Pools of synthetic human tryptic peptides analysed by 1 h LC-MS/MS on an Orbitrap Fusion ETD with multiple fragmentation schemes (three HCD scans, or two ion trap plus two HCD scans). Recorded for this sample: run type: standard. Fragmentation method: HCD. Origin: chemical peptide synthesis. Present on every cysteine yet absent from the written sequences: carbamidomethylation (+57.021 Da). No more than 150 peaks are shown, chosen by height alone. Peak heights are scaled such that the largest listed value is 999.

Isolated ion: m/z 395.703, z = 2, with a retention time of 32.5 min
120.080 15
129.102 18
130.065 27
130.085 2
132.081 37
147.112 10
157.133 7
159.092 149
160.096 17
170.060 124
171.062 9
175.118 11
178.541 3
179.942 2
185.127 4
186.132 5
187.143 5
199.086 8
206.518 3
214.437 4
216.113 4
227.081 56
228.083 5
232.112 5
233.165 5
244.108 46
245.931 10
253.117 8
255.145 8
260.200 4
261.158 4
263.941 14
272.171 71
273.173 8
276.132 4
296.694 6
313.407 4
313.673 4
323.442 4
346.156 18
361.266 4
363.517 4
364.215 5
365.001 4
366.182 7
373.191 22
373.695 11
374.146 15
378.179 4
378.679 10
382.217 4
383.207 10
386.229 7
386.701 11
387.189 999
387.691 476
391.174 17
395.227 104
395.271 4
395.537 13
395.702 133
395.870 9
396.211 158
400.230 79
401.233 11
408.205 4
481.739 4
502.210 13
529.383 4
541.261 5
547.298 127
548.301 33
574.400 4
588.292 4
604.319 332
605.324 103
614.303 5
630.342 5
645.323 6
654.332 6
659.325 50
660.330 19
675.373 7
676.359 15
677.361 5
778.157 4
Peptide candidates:
1. WGFQPR - secure, 99%
PTMs: none | Elemental formula: C38H51N11O8 | Measured neutral mass: 789.391 Da
Ion assignments: 120.080 = imm. F, 159.092 = imm. W, 160.096 = imm. W isotope, 175.118 = y1, 216.113 = a2, 244.108 = b2, 255.145 = y2-NH3, 272.171 = y2, 273.173 = y2 isotope, 276.132 = internal FQ, 382.217 = y3-H2O, 383.207 = y3-NH3, 386.701 = parent-H2O^2, 387.189 = parent-NH3^2, 387.691 = parent-NH3^2 isotope, 391.174 = b3, 395.702 = parent^2, 400.230 = y3, 401.233 = y3 isotope, 502.210 = b4-NH3, 547.298 = y4, 548.301 = y4 isotope, 604.319 = y5, 605.324 = y5 isotope